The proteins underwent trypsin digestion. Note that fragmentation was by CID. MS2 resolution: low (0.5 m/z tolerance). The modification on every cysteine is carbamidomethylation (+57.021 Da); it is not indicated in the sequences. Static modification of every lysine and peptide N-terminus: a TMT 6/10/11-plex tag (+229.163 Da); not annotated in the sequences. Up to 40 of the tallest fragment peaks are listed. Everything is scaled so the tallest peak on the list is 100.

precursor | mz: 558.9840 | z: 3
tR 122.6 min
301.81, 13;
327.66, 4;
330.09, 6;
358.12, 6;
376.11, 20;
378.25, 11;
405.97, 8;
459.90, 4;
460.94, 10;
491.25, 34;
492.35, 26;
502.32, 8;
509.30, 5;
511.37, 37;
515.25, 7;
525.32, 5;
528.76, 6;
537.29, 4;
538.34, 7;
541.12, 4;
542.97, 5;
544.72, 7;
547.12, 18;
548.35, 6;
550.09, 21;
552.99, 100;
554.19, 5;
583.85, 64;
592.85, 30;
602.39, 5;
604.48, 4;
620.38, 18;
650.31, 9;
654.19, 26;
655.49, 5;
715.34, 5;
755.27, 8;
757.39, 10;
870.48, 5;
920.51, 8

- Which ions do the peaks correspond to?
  {"376.11": "y1 +K", "491.25": "y2 +D", "654.19": "y3 +Y", "327.66": "y3^2", "755.27": "y4 +T", "378.25": "y4^2", "459.90": "y5^2 +Y", "515.25": "b3 +TLA", "757.39": "b5 +EL", "920.51": "b6 +Y", "460.94": "b6^2", "511.37": "b7^2 +T", "592.85": "b8^2 +Y", "650.31": "b9^2 +D", "358.12": "y1-H2O", "502.32": "b7-H2O^2", "583.85": "b8-H2O^2", "552.99": "precursor-H2O^3"}

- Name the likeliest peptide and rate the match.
  TLAELYTYDK
Chance of being right: 0.99

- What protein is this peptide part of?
  Vacuolar protein sorting-associated protein 41 homolog (VPS41, P49754, Homo sapiens), residues 513 to 522; it is shared, with other genes numbering 1.

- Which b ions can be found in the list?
  b3, b5, b6, b7, b8 and b9.

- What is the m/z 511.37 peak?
  The ion at m/z 511.37 is b7^2, corresponding to the first 7 residues (TLAELYT), charge 2+.